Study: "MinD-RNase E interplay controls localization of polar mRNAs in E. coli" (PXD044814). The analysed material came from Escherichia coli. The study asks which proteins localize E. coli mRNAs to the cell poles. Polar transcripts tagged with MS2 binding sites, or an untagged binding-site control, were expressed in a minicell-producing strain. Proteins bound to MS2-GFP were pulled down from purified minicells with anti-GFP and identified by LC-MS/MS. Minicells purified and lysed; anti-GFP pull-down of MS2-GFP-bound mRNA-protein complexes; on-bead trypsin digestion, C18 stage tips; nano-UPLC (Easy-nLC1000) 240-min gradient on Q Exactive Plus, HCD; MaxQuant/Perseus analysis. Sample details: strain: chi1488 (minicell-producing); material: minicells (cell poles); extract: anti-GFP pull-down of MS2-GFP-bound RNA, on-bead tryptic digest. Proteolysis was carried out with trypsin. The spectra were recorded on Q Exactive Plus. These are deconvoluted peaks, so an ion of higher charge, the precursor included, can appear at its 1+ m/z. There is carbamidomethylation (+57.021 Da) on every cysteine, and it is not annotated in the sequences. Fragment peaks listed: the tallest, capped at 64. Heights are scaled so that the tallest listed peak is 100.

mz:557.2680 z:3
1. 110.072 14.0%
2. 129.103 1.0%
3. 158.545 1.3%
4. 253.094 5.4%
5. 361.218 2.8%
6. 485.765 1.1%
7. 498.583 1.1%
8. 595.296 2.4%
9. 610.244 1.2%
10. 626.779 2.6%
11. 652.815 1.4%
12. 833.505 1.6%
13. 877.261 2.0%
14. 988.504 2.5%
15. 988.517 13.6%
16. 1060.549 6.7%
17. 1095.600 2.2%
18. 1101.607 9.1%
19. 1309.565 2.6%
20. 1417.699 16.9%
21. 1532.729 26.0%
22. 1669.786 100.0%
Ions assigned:
| m/z | ion |
|---|---|
| 361.218 | y3 +SVR |
| 1060.549 | y11 |
| 595.296 | y12(2+) +E |
| 652.815 | y13(2+) +D |
| 1417.699 | y14 +I |
| 1532.729 | y15 +D |
| 253.094 | b2 +HD |
| 610.244 | b5 +IDE |
| 1309.565 | b13 |
| 1669.786 | precursor |
| 110.072 | Imm-H |
Likeliest peptide: HDIDELRGGGGSDSVR (prob. 0.90)
PTMs: none; Chemical formula: C66H108N24O27; Calculated monoisotopic mass: 1668.7816 Da; Precursor error: +0.4 ppm; Intensity explained: 83%; Backbone bonds with an ion: 6 of 15; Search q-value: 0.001; Protein: Beta-1,6-galactofuranosyltransferase WbbI (wbbI, P37749); Position in protein: 96-111; Precursor neutral mass: 1668.782 Da; Order taken from the database: L6-D13, S14-R16